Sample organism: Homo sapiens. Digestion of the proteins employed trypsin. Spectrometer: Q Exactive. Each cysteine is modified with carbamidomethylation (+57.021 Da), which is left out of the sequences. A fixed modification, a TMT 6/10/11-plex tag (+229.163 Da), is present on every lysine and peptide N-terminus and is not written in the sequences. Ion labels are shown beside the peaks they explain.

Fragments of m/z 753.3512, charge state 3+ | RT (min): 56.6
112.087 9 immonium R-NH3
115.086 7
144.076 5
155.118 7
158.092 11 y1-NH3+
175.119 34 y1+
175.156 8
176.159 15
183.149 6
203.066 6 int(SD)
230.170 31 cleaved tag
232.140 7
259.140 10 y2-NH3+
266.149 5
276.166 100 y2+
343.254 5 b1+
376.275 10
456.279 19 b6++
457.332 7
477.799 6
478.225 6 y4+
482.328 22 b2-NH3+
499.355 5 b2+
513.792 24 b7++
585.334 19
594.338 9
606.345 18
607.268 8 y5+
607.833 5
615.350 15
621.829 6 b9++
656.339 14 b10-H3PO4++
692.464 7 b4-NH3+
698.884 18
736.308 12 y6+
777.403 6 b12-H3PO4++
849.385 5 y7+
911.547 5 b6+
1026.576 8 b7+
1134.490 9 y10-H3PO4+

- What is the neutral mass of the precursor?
  2257.032 Da, from (m/z − 1.00728) × 3.

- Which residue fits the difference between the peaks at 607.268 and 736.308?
  Gap: 129.040 | Match: glutamate (E) | Residue mass: 129.043

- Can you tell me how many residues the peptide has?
  Peptide length = 17 residues.

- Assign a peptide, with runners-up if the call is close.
  LRPISDDSES(ph)IEESDTR
Est. probability: 0.95

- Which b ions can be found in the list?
  b1, b2, b6, b7 and b9.

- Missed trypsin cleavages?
  Zero missed sites.

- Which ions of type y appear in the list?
  y1, y2, y4, y5, y6 and y7.

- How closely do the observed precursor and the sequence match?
  The deviation from the calculated m/z of 753.3511 is +0.2 ppm.